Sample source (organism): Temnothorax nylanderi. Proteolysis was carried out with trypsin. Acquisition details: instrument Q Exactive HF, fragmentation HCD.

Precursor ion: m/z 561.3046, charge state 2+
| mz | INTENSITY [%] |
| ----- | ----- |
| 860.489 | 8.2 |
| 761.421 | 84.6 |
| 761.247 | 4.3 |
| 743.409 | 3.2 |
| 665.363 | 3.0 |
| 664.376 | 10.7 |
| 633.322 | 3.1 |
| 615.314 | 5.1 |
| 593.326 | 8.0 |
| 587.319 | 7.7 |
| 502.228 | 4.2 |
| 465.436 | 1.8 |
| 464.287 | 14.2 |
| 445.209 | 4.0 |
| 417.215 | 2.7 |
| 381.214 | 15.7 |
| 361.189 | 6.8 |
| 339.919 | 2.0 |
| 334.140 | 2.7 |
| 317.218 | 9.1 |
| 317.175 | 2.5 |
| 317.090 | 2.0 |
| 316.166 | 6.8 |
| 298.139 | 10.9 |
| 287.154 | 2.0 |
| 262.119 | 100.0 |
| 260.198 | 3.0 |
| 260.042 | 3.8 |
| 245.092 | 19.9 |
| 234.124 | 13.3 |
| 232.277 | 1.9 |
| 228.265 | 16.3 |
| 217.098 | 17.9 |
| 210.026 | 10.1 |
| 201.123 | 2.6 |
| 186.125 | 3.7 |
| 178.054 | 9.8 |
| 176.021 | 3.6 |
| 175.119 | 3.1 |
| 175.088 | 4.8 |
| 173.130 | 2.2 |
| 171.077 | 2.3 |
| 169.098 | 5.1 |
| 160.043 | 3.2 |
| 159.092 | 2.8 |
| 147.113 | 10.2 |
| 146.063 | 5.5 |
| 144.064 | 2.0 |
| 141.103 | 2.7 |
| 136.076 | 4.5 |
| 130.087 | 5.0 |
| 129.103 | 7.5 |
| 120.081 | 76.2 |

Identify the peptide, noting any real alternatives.
FNVPAEFGLK
Conf.: 0.99

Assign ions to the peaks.
262.119  b2
761.421  y7
120.081  imm F
245.092  b2-NH3
381.214  y7++
464.287  y4
234.124  a2
298.139  PAE internal
147.113  y1
317.218  y3
860.489  y8
593.326  y5
129.103  y1-H2O
361.189  b3
169.098  PA internal
615.314  PAEFGL internal
130.087  y1-NH3
502.228  PAEFG internal
445.209  PAEF internal
743.409  y7-H2O
260.198  y2
334.140  EFG internal
141.103  PA-CO internal

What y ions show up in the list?
y1, y2, y3, y4, y5, y7 and y8.

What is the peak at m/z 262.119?
mz=262.119; ion=b2; description=the first 2 residues (FN), charge 1+